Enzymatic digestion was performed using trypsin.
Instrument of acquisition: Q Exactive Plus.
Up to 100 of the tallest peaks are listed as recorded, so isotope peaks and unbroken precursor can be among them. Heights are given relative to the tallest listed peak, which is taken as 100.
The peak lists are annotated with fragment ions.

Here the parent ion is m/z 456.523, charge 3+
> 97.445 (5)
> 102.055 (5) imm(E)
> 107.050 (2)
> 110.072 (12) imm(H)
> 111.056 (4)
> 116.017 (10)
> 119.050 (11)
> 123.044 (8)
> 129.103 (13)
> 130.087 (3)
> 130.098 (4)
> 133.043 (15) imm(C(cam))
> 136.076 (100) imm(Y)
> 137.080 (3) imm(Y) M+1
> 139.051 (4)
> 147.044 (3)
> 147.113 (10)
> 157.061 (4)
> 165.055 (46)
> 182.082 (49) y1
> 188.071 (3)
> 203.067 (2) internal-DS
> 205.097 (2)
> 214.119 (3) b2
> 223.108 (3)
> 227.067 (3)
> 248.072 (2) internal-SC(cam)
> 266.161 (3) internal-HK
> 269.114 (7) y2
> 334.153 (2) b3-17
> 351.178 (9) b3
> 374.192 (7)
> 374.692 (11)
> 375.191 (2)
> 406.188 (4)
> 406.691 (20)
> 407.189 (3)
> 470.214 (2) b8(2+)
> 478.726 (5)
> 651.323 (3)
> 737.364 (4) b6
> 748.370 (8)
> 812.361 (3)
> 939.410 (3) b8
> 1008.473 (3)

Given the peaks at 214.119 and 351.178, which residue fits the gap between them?
The two peaks differ by 137.059; this matches histidine (H), residue mass 137.059.

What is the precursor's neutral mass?
Result 1366.547 Da; calc: (m/z − 1.00728) × 3.

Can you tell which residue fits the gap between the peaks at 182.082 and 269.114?
For a gap of 87.032, the match is serine (S), with residue mass 87.032.

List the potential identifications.
1. VNHKEEDSC(cam)SY, 0.99

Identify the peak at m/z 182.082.
The peak at m/z 182.082 is assigned to y1, which represents the last residue (Y), charge 1+.